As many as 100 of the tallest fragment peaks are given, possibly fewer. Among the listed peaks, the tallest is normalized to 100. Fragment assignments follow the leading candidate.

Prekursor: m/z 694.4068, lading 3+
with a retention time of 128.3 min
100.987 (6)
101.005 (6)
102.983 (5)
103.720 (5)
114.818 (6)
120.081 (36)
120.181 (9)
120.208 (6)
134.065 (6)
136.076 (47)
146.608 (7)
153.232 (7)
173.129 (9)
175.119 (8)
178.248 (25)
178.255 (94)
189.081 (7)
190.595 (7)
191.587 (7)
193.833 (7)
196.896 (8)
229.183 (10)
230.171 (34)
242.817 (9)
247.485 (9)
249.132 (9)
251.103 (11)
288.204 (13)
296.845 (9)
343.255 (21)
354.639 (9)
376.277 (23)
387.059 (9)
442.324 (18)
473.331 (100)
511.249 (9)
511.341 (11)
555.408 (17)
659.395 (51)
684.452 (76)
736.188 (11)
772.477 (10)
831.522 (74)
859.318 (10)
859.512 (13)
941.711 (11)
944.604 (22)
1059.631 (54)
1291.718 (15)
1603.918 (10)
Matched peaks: y(1) +K(+229.16) 376.277, y(2) +P 473.331, y(4) +GE 659.395, y(5) +L 772.477, y(6) +S 859.512, b(1) +(+229.16)-L 343.255, b(2) +V 442.324, b(3) +L 555.408, b(4) +E 684.452, b(5) +F 831.522, b(6) +I 944.604, b(7) +D 1059.631, b(9)-H2O 1291.718, int YS 251.103, Imm-F 120.081, Imm-Y 136.076, tag ion 230.171
Proposed sequence: (+229.16)-LVLEFIDYSLGEPK(+229.16) (0.99)
Modifications: a TMT 6/10/11-plex tag on the N-terminus and a TMT 6/10/11-plex tag on K14; Chemical formula: C93[13C]8H159N17[15N]2O27; Theoretical neutral mass: 2080.1862 Da; Backbone bonds with an ion: 12 of 13; Species: Desulfitobacterium hafniense; Precursor neutral mass: 2080.199 Da; Specificity: one end was not made by the enzyme; Residues whose order the peaks leave open: G11-E12

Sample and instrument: Sampled organism(s): Desulfitobacterium hafniense DCB-2. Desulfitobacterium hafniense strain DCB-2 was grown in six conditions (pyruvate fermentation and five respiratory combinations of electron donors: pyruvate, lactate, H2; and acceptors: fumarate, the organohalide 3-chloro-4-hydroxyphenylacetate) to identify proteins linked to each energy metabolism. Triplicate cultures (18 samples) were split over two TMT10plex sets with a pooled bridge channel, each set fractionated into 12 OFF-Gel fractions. Recorded for this sample: strain: DCB-2; material: cells; extract: OFF-Gel peptide fraction; fraction: 01. Proteolysis was carried out with trypsin. MS2 spectra: HCD, acquired on Orbitrap Fusion Lumos.